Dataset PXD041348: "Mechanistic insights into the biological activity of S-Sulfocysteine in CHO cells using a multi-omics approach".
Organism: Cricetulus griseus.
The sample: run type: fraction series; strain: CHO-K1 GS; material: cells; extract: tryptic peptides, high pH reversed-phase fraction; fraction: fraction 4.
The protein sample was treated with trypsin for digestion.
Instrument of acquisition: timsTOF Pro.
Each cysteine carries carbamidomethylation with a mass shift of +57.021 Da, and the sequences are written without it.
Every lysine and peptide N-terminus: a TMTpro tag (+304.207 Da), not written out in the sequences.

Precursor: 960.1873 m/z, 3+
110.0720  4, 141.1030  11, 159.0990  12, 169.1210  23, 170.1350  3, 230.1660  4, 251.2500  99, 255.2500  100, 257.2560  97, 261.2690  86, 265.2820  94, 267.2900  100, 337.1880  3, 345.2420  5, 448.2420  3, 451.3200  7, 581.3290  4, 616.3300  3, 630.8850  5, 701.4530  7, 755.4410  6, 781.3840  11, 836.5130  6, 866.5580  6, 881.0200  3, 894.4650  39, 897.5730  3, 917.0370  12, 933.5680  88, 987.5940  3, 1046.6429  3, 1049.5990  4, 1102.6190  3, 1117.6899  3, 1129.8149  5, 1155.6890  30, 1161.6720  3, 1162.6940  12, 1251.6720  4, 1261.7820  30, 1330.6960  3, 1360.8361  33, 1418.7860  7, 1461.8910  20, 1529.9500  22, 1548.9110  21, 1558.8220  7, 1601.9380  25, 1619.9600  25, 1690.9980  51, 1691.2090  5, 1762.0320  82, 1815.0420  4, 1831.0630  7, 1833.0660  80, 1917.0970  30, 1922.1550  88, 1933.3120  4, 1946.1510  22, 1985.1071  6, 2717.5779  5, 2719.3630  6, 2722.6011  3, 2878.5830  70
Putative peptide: AASCSIPVASVATGFPAGQTHLK 0.90
Modifications: only the fixed ones
Chemical formula: C115[13C]14H210N30[15N]4O37S
Matched intensity: 12%
Bond coverage: 7 of 22
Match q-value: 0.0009
Precursor neutral mass: 2877.540 Da
Fragment annotation: y_1 +K 451.3200, y_3 +HL 701.4530, y_6 +GQT 987.5940, y_8 +PA 1155.6890, y_17 1985.1071, y_18 2+ +I 1049.5990, b_5 781.3840, b_6 +I 894.4650, b_12 1418.7860, b_14-H2O 1558.8220, p 2878.5830, H immonium 110.0720